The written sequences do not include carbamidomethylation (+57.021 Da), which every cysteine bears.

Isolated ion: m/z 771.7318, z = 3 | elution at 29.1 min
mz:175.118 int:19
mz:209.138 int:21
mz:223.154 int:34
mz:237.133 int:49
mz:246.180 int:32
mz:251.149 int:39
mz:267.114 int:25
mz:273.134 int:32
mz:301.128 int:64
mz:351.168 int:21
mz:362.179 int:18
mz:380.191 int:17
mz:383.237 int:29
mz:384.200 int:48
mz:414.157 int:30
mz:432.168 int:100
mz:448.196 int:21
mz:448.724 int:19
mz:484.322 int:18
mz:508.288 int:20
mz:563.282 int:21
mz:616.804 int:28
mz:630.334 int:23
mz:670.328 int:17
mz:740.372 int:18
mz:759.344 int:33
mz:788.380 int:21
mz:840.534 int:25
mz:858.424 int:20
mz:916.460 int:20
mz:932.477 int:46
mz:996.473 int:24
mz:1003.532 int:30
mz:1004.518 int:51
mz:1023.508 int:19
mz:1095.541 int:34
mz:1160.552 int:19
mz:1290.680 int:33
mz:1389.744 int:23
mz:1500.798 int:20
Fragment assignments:
- y2, 246.180
- y3, 383.237
- y8, 1004.518
- y11, 1290.680
- y12, 1389.744
- b3, 432.168
- b4++, 273.134
- b8, 1023.508
- b3-H2O, 414.157
- a2, 267.114
- internal LEH-H2O, 362.179
- internal LEH, 380.191
- internal FYH, 448.196
- internal PN(deam)VFYH, 759.344
Proposed peptide: MYHLLEHVGTKPN(deam)VFYHVK
Certainty: fair, 75%

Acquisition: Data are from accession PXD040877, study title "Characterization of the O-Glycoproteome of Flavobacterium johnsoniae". In terms of species, the sample is from Flavobacterium johnsoniae UW101. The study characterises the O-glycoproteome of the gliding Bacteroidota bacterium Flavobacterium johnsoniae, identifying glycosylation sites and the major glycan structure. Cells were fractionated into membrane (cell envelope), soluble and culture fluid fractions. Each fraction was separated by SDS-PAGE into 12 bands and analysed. Experimental condition: strain: UW101; material: soluble fraction; extract: SDS-PAGE gel bands, trypsin digest. The digesting enzyme was trypsin. MS used: Orbitrap Fusion Lumos.